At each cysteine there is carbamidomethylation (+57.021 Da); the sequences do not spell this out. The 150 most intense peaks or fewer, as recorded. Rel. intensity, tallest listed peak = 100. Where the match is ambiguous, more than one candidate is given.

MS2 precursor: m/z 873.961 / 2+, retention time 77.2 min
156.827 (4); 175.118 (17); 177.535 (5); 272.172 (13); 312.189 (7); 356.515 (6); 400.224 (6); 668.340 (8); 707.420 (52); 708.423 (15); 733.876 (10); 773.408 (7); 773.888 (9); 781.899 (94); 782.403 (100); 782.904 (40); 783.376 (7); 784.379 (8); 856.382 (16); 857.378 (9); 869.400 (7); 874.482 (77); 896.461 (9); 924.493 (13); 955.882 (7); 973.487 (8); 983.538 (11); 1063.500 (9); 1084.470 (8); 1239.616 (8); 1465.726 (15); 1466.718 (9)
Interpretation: ALPPEQQFEPPLQPR (firm)
Modified residues: none
Bonds covered: 7 of 14
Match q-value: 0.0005
Protein: 2-aminoethanethiol dioxygenase (ADO, Q96SZ5)
Protein positions: 146-160
Organism: Homo sapiens
Matched peaks: y1 = 175.12, y2 = 272.17, y3 = 400.22, y6 = 707.42, y8 = 983.54, y12 = 1465.73, y13²⁺ = 781.90, y6 isotope = 708.42, y13²⁺ isotope = 782.40, y13²⁺ 2nd isotope = 782.90, y12 isotope = 1466.72

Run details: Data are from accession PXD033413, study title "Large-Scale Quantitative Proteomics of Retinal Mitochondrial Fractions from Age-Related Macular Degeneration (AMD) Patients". Sample origin: Homo sapiens. Sample conditions: material: retinal pigment epithelium, organelle-enriched fraction; clinical group: early AMD (Minnesota Grading System stage 2). Cleaved with trypsin. Instrument: Orbitrap Fusion Lumos.